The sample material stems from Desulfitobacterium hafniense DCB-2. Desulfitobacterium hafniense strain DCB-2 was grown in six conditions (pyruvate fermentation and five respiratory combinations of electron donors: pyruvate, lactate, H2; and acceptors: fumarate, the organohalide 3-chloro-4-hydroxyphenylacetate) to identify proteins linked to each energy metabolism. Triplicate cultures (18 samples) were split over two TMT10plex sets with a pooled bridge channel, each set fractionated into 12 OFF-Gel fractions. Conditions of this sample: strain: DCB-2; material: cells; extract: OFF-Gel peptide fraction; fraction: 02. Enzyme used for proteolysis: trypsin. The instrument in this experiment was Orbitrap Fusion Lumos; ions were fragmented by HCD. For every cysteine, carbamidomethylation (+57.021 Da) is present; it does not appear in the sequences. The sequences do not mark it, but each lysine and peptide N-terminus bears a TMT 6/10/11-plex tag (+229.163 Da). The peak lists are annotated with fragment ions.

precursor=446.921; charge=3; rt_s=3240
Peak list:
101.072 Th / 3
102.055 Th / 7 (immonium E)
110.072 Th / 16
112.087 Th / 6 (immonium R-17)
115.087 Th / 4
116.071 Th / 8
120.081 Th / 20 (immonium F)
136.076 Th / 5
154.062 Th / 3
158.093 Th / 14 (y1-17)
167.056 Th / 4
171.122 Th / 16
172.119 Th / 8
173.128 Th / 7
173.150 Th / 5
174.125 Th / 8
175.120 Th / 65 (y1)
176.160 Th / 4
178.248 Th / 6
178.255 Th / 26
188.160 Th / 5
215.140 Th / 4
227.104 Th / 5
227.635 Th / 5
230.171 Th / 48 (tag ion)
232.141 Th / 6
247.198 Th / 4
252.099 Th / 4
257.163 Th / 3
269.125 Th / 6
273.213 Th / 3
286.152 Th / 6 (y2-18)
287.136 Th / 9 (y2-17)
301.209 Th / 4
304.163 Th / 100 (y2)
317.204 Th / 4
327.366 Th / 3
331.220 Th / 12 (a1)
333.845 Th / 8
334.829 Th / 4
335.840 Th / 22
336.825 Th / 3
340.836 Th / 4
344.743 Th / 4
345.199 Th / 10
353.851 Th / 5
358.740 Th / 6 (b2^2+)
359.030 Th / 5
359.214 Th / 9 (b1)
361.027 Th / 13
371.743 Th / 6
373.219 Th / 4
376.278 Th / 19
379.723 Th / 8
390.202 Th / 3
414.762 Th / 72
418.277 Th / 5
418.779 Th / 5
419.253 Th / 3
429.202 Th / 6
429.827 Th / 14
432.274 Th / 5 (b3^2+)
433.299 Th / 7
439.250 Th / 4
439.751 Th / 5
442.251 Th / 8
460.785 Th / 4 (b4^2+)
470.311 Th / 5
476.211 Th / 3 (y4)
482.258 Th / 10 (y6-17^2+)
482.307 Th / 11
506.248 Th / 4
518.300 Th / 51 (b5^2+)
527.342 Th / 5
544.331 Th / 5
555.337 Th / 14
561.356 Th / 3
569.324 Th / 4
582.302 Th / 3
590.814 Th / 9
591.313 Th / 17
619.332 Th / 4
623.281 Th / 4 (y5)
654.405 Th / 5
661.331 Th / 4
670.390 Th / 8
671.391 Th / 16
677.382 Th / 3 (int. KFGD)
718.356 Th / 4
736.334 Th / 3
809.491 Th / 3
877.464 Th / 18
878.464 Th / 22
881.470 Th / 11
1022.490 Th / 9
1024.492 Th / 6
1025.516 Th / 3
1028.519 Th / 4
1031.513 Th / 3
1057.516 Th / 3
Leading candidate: EKFGDER, very strong
Mods: only the fixed ones
Chemical formula: C53[13C]8H97N13[15N]2O18
Calculated mass: 1337.7345 Da
Matched intensity: 38%
Order taken from the database: none